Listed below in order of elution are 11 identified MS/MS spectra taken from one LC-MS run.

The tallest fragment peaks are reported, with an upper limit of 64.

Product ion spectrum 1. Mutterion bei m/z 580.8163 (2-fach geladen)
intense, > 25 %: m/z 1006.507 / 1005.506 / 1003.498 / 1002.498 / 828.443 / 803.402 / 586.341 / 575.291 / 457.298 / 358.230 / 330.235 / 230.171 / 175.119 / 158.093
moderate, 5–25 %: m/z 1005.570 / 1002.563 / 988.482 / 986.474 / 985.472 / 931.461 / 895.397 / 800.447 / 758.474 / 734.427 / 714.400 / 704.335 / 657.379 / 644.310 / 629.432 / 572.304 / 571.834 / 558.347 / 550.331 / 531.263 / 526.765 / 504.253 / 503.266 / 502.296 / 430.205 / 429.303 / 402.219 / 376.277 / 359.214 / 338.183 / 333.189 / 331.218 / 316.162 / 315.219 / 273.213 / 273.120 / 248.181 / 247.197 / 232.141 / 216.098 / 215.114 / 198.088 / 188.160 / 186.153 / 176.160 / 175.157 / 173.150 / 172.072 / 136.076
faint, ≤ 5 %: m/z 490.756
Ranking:
- [+229.1629]-QVEAGNTGR	almost certain, 99%
Modified residues: a TMT 6/10/11-plex tag on the N-terminus | Elemental formula: C44[13C]4H82N15[15N]O17 | Precursor mass error: +2.8 ppm | Species: Mus musculus | Neutral mass: 1159.618 Da | Residues whose order the peaks leave open: none
Ions assigned:
* 230.171 = tag ion
* 175.119 = y1
* 358.230 = b1
* 586.341 = b3
* 575.291 = y6
* 158.093 = y1-NH3
* 803.402 = y8
* 457.298 = b2
* 330.235 = a1
* 828.443 = b6
* 657.379 = b4
* 714.400 = b5
* 704.335 = y7
* 316.162 = y3-NH3
* 215.114 = y2-NH3
* 429.303 = a2
* 504.253 = y5
* 430.205 = y4-NH3
* 232.141 = y2
* 800.447 = a6
* 558.347 = a3
* 172.072 = internal-GN
* 333.189 = y3
* 198.088 = internal-NT-H2O
* 273.120 = internal-GNT
* 572.304 = precursor-NH3^2
* 216.098 = internal-NT

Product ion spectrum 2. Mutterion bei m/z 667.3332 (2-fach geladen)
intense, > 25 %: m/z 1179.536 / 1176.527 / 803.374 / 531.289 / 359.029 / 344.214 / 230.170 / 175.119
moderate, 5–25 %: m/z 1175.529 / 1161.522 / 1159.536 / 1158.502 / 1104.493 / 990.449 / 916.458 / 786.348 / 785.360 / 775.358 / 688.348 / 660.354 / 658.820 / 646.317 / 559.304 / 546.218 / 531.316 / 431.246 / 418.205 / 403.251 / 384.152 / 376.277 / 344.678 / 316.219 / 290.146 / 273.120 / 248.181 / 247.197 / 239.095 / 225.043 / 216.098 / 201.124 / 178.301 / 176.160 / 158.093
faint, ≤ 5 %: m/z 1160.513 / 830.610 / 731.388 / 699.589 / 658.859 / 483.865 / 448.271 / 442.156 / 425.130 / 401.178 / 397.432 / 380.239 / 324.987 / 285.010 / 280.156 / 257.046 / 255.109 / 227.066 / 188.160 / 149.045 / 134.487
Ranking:
- [+229.1629]-NSQEDLQDR	almost certain, 99%
Modified residues: a TMT 6/10/11-plex tag on the N-terminus | Elemental formula: C50[13C]4H89N16[15N]O22 | Precursor mass error: +3.4 ppm | Neutral mass: 1332.652 Da | Residues whose order the peaks leave open: none
Ions assigned:
* 175.119 = y1
* 803.374 = b5
* 531.289 = y4
* 230.170 = tag ion
* 344.214 = b1
* 158.093 = y1-NH3
* 559.304 = b3
* 431.246 = b2
* 916.458 = b6
* 1159.536 = b8
* 990.449 = y8
* 646.317 = y5
* 658.820 = precursor-NH3^2
* 688.348 = b4
* 273.120 = y2-NH3
* 316.219 = a1
* 786.348 = b5-NH3
* 660.354 = a4
* 290.146 = y2
* 216.098 = internal-SQ
* 403.251 = a2
* 418.205 = y3
* 775.358 = y6
* 785.360 = b5-H2O
* 401.178 = y3-NH3

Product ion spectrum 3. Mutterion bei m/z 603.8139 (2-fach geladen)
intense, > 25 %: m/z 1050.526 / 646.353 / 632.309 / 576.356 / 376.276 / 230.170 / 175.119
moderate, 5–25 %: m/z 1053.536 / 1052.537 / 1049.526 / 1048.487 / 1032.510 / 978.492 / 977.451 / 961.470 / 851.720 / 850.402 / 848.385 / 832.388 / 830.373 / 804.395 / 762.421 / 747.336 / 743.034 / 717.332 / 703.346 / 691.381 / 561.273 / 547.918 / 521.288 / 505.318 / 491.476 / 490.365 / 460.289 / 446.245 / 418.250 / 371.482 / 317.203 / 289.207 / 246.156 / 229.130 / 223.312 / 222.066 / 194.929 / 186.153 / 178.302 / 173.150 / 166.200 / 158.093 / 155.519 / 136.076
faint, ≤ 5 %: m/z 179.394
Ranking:
- [+229.1629]-SEDGETLAR	almost certain, 99%
Modified residues: a TMT 6/10/11-plex tag on the N-terminus | Elemental formula: C46[13C]4H84N13[15N]O20 | Precursor mass error: +3.4 ppm | Species: Mus musculus | Neutral mass: 1205.613 Da | Residues whose order the peaks leave open: G4-E5
Ions assigned:
* 230.170 = tag ion
* 175.119 = y1
* 646.353 = y6
* 446.245 = b2
* 158.093 = y1-NH3
* 848.385 = b6
* 1032.510 = b8
* 561.273 = b3
* 418.250 = a2
* 747.336 = b5
* 961.470 = b7
* 317.203 = b1
* 289.207 = a1
* 830.373 = b6-H2O
* 246.156 = y2
* 229.130 = y2-NH3
* 460.289 = y4
Probably mixed in: [+229.1629]-SEADAEK[+229.1629], 2+, precursor 604.33. Ions: y1 376.276, y2 505.318, y3 576.356, b4 632.309, y4 691.381, b5 703.346, y5 762.421, b6 832.388

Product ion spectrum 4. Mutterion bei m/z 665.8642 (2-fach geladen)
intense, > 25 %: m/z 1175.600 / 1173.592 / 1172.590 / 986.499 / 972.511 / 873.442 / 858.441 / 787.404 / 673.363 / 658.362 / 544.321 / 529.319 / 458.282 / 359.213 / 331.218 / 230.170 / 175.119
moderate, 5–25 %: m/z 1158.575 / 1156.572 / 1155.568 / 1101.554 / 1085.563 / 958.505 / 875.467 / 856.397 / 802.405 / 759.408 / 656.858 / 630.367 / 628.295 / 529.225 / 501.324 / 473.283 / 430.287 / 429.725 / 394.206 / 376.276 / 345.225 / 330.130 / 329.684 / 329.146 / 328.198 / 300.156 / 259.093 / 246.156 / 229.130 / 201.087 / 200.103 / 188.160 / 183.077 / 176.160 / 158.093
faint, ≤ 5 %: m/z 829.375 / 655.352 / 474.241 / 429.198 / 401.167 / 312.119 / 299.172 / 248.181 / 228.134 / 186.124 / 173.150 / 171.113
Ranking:
- [+229.1629]-EVAEEAQVAR	almost certain, 99%
Modified residues: a TMT 6/10/11-plex tag on the N-terminus | Elemental formula: C53[13C]4H96N15[15N]O20 | Precursor mass error: +3.5 ppm | Species: Mus musculus | Neutral mass: 1329.714 Da | Residues whose order the peaks leave open: none
Ions assigned:
* 175.119 = y1
* 787.404 = b5
* 359.213 = b1
* 230.170 = tag ion
* 658.362 = b4
* 858.441 = b6
* 544.321 = y5
* 972.511 = y9
* 986.499 = b7
* 331.218 = a1
* 458.282 = b2
* 529.319 = b3
* 873.442 = y8
* 673.363 = y6
* 158.093 = y1-NH3
* 246.156 = y2
* 229.130 = y2-NH3
* 958.505 = a7
* 759.408 = a5
* 200.103 = internal-AQ
* 802.405 = y7
* 430.287 = a2
* 201.087 = internal-AE
* 330.130 = internal-AEE
* 328.198 = y3-NH3
* 329.146 = internal-EAQ
* 259.093 = internal-EE
* 630.367 = a4
* 300.156 = internal-VAE
* 345.225 = y3
* 656.858 = precursor-H2O^2
* 183.077 = internal-AE-H2O
* 501.324 = a3
* 473.283 = y4
* 1085.563 = b8
* 655.352 = y6-H2O
* 401.167 = internal-AEEA
* 299.172 = internal-AQV
* 228.134 = internal-QV
* 429.198 = internal-VAEE
* 312.119 = internal-AEE-H2O
* 171.113 = internal-VA

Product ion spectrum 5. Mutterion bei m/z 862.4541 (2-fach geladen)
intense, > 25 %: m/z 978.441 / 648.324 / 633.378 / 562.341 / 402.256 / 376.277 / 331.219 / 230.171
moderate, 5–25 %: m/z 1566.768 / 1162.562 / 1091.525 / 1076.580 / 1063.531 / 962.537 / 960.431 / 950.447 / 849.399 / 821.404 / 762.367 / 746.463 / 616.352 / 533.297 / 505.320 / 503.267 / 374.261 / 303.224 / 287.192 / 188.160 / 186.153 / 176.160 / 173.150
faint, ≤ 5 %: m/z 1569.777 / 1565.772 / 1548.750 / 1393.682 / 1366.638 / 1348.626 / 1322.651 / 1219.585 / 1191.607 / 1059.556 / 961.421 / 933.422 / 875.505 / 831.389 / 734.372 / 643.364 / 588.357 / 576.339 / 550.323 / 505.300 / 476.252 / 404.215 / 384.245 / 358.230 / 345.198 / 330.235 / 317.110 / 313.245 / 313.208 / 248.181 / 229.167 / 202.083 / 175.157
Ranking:
- [+229.1629]-TAMDNSEIAGEK[+229.1629]	almost certain, 99%
Modified residues: a TMT 6/10/11-plex tag on the N-terminus and a TMT 6/10/11-plex tag on K12 | Elemental formula: C66[13C]8H124N16[15N]2O26S | Precursor mass error: +4.2 ppm | Species: Mus musculus | Neutral mass: 1722.894 Da | Residues whose order the peaks leave open: none
Ions assigned:
* 230.171 = tag ion
* 648.324 = b4
* 978.441 = b7
* 376.277 = y1
* 331.219 = b1
* 402.256 = b2
* 633.378 = y4
* 562.341 = y3
* 303.224 = a1
* 950.447 = a7
* 533.297 = b3
* 849.399 = b6
* 746.463 = y5
* 762.367 = b5
* 374.261 = a2
* 1091.525 = b8
* 821.404 = a6
* 1076.580 = y8
* 962.537 = y7
* 1063.531 = a8
* 505.320 = y2
* 960.431 = b7-H2O
* 1162.562 = b9
* 616.352 = y4-NH3
* 831.389 = b6-H2O
* 505.300 = a3
* 875.505 = y6
* 961.421 = b7-NH3
* 384.245 = b2-H2O
* 1191.607 = y9
* 1219.585 = b10
* 1348.626 = b11
* 734.372 = a5
* 1322.651 = y10
* 202.083 = internal-NS
* 1059.556 = y8-NH3
* 1393.682 = y11
* 317.110 = internal-DNS

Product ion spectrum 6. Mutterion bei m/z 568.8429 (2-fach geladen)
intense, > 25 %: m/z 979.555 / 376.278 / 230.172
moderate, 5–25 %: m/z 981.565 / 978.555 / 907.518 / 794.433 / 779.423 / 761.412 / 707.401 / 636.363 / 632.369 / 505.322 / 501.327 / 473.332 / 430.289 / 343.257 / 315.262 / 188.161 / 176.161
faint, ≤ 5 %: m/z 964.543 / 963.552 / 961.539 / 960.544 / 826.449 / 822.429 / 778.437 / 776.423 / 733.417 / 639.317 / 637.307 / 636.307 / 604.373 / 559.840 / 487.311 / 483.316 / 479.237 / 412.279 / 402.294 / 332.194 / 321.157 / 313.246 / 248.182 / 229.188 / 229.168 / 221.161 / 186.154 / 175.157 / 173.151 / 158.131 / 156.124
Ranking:
- [+229.1629]-ISGYVRGR	highly likely, 90%
Modified residues: a TMT 6/10/11-plex tag on the N-terminus | Elemental formula: C47[13C]4H86N15[15N]O13 | Precursor mass error: +4.2 ppm | Species: Mus musculus | Neutral mass: 1135.671 Da | Residues whose order the peaks leave open: Y4-R8
Ions assigned:
* 230.172 = tag ion
* 343.257 = b1
* 794.433 = y7
* 315.262 = a1
* 430.289 = b2
* 632.369 = b4-H2O
* 707.401 = y6
* 402.294 = a2
* 559.840 = precursor-H2O^2
* 412.279 = b2-H2O
* 487.311 = b3
* 776.423 = y7-H2O

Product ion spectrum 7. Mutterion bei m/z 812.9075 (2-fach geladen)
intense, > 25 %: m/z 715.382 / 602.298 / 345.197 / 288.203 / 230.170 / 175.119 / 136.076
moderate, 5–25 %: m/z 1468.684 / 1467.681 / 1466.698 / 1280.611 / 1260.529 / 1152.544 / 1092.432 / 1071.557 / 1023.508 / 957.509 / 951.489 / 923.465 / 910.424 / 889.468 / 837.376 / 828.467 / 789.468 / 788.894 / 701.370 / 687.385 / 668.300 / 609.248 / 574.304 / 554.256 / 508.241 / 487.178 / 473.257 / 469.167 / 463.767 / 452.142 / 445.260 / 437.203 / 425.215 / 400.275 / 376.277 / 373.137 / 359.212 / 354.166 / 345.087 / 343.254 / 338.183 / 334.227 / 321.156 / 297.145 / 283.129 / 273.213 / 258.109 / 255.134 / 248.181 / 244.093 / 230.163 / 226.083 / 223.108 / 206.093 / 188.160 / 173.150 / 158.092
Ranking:
- [+229.1629]-DQELIENESYR	almost certain, 99%
Modified residues: a TMT 6/10/11-plex tag on the N-terminus | Elemental formula: C66[13C]4H110N17[15N]O26 | Precursor mass error: +3.8 ppm | Species: Mus musculus | Neutral mass: 1623.800 Da | Residues whose order the peaks leave open: none
Ions assigned:
* 175.119 = y1
* 230.170 = tag ion
* 602.298 = b3
* 715.382 = b4
* 345.197 = b1
* 136.076 = Imm-Y
* 425.215 = y3
* 828.467 = b5
* 158.092 = y1-NH3
* 668.300 = y5
* 957.509 = b6
* 1280.611 = y10
* 1023.508 = y8
* 244.093 = internal-EN
* 473.257 = b2
* 574.304 = a3
* 321.156 = y2-NH3
* 1071.557 = b7
* 258.109 = internal-QE
* 687.385 = a4
* 910.424 = y7
* 338.183 = y2
* 445.260 = a2
* 554.256 = y4
* 1152.544 = y9
* 373.137 = internal-ENE
* 226.083 = internal-EN-H2O

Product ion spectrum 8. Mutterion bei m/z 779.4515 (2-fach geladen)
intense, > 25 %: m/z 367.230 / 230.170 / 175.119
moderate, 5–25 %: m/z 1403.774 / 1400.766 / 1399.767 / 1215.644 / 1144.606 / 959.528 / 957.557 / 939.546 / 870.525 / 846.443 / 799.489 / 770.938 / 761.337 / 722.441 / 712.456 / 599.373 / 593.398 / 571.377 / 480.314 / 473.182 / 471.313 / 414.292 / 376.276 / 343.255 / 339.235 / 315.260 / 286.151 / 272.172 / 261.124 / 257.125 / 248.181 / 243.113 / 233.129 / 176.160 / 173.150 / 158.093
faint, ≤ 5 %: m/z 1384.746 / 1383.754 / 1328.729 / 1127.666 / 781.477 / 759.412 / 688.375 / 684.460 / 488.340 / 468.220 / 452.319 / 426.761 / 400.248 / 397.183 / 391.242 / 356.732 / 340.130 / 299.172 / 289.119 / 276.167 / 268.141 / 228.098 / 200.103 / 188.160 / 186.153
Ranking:
- [+229.1629]-IAGQISASVAQQR	almost certain, 99%
Modified residues: a TMT 6/10/11-plex tag on the N-terminus | Elemental formula: C63[13C]4H117N20[15N]O21 | Precursor mass error: +3.0 ppm | Species: Mus musculus | Neutral mass: 1556.888 Da | Residues whose order the peaks leave open: V9-A10
Ions assigned:
* 230.170 = tag ion
* 175.119 = y1
* 343.255 = b1
* 1215.644 = y12
* 599.373 = b4
* 315.260 = a1
* 1144.606 = y11
* 158.093 = y1-NH3
* 959.528 = y9
* 846.443 = y8
* 571.377 = a4
* 712.456 = b5
* 414.292 = b2
* 471.313 = b3
* 957.557 = b8
* 870.525 = b7
* 799.489 = b6
* 286.151 = y2-NH3
* 257.125 = internal-AGQ
* 939.546 = b8-H2O
* 770.938 = precursor-NH3^2
* 759.412 = y7
* 688.375 = y6
* 781.477 = b6-H2O
* 1127.666 = b10
* 299.172 = internal-GQI
* 684.460 = a5

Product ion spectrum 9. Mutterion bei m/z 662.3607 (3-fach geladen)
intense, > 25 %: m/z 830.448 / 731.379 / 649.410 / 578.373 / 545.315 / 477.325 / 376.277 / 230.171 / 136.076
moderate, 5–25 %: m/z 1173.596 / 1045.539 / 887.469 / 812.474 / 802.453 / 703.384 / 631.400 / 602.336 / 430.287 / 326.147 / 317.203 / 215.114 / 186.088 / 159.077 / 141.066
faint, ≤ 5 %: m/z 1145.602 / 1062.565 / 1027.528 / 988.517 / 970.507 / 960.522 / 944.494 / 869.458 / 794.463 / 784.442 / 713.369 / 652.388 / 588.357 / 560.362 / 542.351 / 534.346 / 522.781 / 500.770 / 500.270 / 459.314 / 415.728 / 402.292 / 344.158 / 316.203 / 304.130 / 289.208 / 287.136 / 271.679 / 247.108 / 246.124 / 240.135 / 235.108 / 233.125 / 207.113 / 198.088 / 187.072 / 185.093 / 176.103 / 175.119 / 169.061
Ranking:
- [+229.1629]-SLDGEVGTGQYATTK[+229.1629]	almost certain, 99%
Modified residues: a TMT 6/10/11-plex tag on the N-terminus and a TMT 6/10/11-plex tag on K15 | Elemental formula: C80[13C]8H143N19[15N]2O30 | Precursor mass error: +4.2 ppm | Neutral mass: 1984.060 Da | Residues whose order the peaks leave open: none
Ions assigned:
* 731.379 = b5
* 578.373 = y3
* 649.410 = y4
* 545.315 = b3
* 136.076 = Imm-Y
* 477.325 = y2
* 376.277 = y1
* 830.448 = b6
* 230.171 = tag ion
* 703.384 = a5
* 887.469 = b7
* 602.336 = b4
* 812.474 = y5
* 159.077 = internal-GT
* 186.088 = internal-GQ
* 802.453 = a6
* 631.400 = y4-H2O
* 317.203 = b1
* 430.287 = b2
* 1173.596 = b10
* 1045.539 = b9
* 141.066 = internal-GT-H2O
* 988.517 = b8
* 207.113 = internal-YA-CO
* 713.369 = b5-H2O
* 287.136 = internal-TGQ
* 794.463 = y5-H2O
* 560.362 = y3-H2O
* 235.108 = internal-YA
* 970.507 = b8-H2O
* 402.292 = a2
* 960.522 = a8
* 1027.528 = b9-H2O
* 169.061 = internal-GE-H2O
* 316.203 = y4-H2O^2
* 1145.602 = a10
* 187.072 = internal-GE
* 344.158 = internal-GTGQ
* 459.314 = y2-H2O
* 869.458 = b7-H2O
* 289.208 = a1

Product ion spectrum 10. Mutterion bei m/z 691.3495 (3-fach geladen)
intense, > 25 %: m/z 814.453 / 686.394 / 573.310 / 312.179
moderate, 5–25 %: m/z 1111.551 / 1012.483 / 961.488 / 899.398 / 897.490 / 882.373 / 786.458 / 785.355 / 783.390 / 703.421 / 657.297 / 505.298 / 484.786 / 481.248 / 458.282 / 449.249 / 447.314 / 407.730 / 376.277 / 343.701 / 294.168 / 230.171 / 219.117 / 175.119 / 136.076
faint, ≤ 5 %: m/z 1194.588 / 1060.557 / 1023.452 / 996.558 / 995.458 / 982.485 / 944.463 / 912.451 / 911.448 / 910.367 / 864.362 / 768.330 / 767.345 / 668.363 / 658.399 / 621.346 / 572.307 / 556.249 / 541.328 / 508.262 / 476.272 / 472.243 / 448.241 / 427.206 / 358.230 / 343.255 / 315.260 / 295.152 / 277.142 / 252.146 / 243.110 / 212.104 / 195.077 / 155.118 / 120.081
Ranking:
- [+229.1629]-IDDLQM[+15.9949]VLNQTEDHR	almost certain, 99%
Modified residues: a TMT 6/10/11-plex tag on the N-terminus and oxidation on M6 | Elemental formula: C83[13C]4H143N24[15N]O31S | Precursor mass error: +2.9 ppm | Species: Mus musculus | Neutral mass: 2071.027 Da | Residues whose order the peaks leave open: none
Ions assigned:
* 573.310 = b3
* 312.179 = y2
* 814.453 = b5
* 686.394 = b4
* 899.398 = y7
* 175.119 = y1
* 961.488 = b6
* 897.490 = b6-CH4SO
* 1012.483 = y8
* 230.171 = tag ion
* 657.297 = y5
* 458.282 = b2
* 882.373 = y7-NH3
* 786.458 = a5
* 785.355 = y6
* 294.168 = y2-H2O
* 1111.551 = y9
* 295.152 = y2-NH3
* 343.255 = b1
* 995.458 = y8-NH3
* 768.330 = y6-NH3
* 996.558 = b7-CH4SO
* 427.206 = y3
* 556.249 = y4
* 767.345 = y6-H2O
* 658.399 = a4
* 1060.557 = b7
* 243.110 = internal-NQ
* 1194.588 = y10-CH4SO
* 944.463 = b6-NH3
* 315.260 = a1
Probably mixed in: [+229.1629]-QFYDQALQQAVM[+15.9949]DDDANNAK[+229.1629], 4+, precursor 690.59. Ions: y1 376.277, y2 447.314, b2 505.298, b3 668.363, b4 783.390, b5 911.448, b6 982.485

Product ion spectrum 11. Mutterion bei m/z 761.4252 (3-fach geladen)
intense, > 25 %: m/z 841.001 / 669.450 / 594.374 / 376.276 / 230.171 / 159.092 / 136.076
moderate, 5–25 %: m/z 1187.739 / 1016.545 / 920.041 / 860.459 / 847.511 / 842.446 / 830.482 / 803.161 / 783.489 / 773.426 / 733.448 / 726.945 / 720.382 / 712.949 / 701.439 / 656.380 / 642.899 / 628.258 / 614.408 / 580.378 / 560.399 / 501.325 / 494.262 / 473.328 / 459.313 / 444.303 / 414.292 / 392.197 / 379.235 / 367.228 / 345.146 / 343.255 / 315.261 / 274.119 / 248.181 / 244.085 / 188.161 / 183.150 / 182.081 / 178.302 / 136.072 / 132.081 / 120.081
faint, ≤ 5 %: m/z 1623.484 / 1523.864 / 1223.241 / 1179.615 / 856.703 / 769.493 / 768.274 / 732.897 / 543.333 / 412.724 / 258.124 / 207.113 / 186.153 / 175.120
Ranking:
- [+229.1629]-EALETSVGYAWLPLM[+15.9949]K[+229.1629]	highly likely, 90%
Modified residues: a TMT 6/10/11-plex tag on the N-terminus, oxidation on M15 and a TMT 6/10/11-plex tag on K16 | Elemental formula: C100[13C]8H170N20[15N]2O29S | Precursor mass error: +4.5 ppm | Species: Mus musculus | Neutral mass: 2281.254 Da | Residues whose order the peaks leave open: E1-L3, E4-T5, V7-G8, A10-L12, P13-M15
Ions assigned:
* 136.076 = Imm-Y
* 230.171 = tag ion
* 159.092 = Imm-W
* 376.276 = y1
* 669.450 = y4-CH4SO
* 1016.545 = b8
* 733.448 = y4
* 459.313 = y2-CH4SO
* 860.459 = b6
* 842.446 = b6-H2O
* 773.426 = b5
* 367.228 = y4^2
* 543.333 = b3
* 1179.615 = b9

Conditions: Derived from Mus musculus. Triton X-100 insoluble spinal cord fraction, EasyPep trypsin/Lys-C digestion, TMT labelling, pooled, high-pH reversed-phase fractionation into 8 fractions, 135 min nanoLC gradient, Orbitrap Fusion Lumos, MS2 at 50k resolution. Experimental condition: material: spinal cord, Triton X-100 insoluble fraction; extract: 0.5% Triton X-100 insoluble fraction. Peptides were generated by digestion with trypsin. The mass spectrometer was Orbitrap Fusion Lumos.